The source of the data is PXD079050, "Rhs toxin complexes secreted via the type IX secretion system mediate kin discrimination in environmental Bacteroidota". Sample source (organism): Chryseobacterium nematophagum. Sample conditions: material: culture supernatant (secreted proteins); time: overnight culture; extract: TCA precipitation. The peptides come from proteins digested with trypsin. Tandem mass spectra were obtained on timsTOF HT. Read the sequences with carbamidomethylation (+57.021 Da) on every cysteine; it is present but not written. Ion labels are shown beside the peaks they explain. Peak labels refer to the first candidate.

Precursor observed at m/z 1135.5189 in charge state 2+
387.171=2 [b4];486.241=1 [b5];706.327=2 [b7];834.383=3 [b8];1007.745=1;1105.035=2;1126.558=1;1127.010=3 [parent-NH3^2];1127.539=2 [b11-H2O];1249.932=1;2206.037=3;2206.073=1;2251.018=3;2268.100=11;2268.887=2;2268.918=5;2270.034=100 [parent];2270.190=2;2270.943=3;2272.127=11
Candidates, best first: {"MPSAVGYQPTLASEM[Oxidation]GAMQER": "30%", "MPSAVGYQPTLASEMGAM[Oxidation]QER": "25%"}
The doubt is over which residue is modified.
Neutral mass: 2269.023 Da